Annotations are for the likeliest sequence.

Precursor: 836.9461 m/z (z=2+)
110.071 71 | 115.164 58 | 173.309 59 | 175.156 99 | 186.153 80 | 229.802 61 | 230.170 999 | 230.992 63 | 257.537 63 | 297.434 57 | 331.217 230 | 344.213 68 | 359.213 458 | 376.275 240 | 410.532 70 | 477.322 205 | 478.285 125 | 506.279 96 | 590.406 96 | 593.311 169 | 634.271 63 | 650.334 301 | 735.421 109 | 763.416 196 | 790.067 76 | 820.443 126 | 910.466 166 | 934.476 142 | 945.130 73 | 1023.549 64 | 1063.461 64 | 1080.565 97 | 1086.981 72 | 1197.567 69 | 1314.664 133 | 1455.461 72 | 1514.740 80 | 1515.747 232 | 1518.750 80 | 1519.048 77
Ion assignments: 376.275 y1 +K[TMT6plex], 477.322 y2 +T, 590.406 y3 +L, 910.466 y6 +GNC[Methylthio], 1023.549 y7 +L, 1080.565 y8 +G, 1314.664 y10 +FS, 359.213 b1 +[TMT6plex]-E, 506.279 b2 +F, 593.311 b3 +S, 650.334 b4 +G, 763.416 b5 +L, 820.443 b6 +G, 934.476 b7 +N, 331.217 a1, 478.285 a2, 735.421 a5, 230.170 tag ion
Call: [TMT6plex]-EFSGLGNC[Methylthio]LTK[TMT6plex] [almost certain]
Chemical formula: C67[13C]8H123N15[15N]2O21S2
Calculated monoisotopic mass: 1671.8730 Da
Mass error: +2.8 ppm
Share of listed intensity explained: 70%
Bonds covered: 10 of 10
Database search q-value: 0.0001
Order taken from the database: none

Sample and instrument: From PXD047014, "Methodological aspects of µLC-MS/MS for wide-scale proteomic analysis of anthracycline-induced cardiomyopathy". The analysed material came from Oryctolagus cuniculus. Conditions of this sample: strain: New Zealand White; material: left ventricular myocardium; tmt channels: daunorubicin-treated and saline control, 3 animals each. Digestion protease: trypsin. Mass spectrometer Q Exactive, fragmentation HCD.